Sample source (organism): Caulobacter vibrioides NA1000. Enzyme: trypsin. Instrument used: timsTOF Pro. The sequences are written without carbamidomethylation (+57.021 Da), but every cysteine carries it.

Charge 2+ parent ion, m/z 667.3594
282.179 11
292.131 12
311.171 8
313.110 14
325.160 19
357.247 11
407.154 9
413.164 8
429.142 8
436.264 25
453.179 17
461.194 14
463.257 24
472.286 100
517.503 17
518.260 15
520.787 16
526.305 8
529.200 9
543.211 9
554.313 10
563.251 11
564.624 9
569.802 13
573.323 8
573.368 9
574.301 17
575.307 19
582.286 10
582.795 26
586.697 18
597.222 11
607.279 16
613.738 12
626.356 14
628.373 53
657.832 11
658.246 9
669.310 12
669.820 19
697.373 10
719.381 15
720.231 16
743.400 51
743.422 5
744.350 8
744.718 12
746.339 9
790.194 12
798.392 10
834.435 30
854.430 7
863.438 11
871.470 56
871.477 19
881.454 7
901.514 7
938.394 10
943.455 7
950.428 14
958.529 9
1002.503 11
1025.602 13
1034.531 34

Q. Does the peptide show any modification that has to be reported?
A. No.

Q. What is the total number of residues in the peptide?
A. Its length is 12 residues.

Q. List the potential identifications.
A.
* VSIYQDGVPISR - almost certain, 99%

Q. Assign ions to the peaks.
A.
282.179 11 b3-H2O
292.131 12 ?
311.171 8 ?
313.110 14 ?
325.160 19 ?
357.247 11 ?
407.154 9 internal YQD
413.164 8 ?
429.142 8 ?
436.264 25 ?
453.179 17 ?
461.194 14 ?
463.257 24 b4
472.286 100 y4
517.503 17 ?
518.260 15 ?
520.787 16 ?
526.305 8 ?
529.200 9 ?
543.211 9 ?
554.313 10 ?
563.251 11 ?
564.624 9 ?
569.802 13 ?
573.323 8 ?
573.368 9 ?
574.301 17 y10^2
575.307 19 ?
582.286 10 ?
582.795 26 ?
586.697 18 ?
597.222 11 ?
607.279 16 ?
613.738 12 ?
626.356 14 ?
628.373 53 y6
657.832 11 ?
658.246 9 ?
669.310 12 ?
669.820 19 ?
697.373 10 ?
719.381 15 ?
720.231 16 ?
743.400 51 y7
743.422 5 ?
744.350 8 ?
744.718 12 ?
746.339 9 b7-NH3
790.194 12 ?
798.392 10 ?
834.435 30 ?
854.430 7 y8-NH3
863.438 11 ?
871.470 56 y8
871.477 19 ?
881.454 7 ?
901.514 7 ?
938.394 10 ?
943.455 7 ?
950.428 14 ?
958.529 9 ?
1002.503 11 ?
1025.602 13 ?
1034.531 34 y9

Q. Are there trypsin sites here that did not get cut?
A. Zero missed sites.

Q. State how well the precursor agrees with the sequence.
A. A theoretical m/z of 667.3592 puts the error at +0.4 ppm.

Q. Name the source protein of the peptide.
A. TonB-dependent receptor (CCNA_00486, A0A0H3C5I6), residues 118 to 129.